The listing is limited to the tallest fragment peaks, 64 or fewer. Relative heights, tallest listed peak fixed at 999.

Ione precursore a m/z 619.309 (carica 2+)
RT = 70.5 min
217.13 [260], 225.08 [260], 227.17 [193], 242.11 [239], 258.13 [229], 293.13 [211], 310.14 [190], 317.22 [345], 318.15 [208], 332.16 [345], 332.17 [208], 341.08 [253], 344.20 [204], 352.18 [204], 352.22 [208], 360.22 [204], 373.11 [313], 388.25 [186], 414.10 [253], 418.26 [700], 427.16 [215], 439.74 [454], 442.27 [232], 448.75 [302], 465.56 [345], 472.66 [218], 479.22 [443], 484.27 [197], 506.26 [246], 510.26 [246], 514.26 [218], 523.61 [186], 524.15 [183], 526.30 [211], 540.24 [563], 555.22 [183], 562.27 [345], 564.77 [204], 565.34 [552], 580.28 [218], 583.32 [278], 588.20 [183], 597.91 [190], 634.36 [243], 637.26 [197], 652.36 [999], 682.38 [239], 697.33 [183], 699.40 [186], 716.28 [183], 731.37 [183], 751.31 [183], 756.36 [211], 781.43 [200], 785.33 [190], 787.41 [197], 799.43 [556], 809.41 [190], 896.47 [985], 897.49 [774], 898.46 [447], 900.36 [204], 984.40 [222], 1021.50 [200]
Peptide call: EPDPFSFTIGK
ID confidence: near certain, 99%
Modifications: none
Elemental formula: C58H84N12O18
Calculated monoisotopic mass: 1236.6027 Da
Cleavages seen: 7 of 10
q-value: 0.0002
Source protein: Profilin (pfn1, A0A6P6JE50)
Protein positions: 96-106
Observed mass: 1236.603 Da
Annotated peaks:
317.22 → y3
332.16 → internal PFS
418.26 → y4
439.74 → y8-H2O^2
448.75 → y8^2
506.26 → y9^2
565.34 → y5
634.36 → y6-H2O
652.36 → y6
781.43 → y7-H2O
799.43 → y7
896.47 → y8

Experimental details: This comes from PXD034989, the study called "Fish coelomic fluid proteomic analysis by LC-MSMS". Proteins were digested with trypsin. The data come from timsTOF Pro.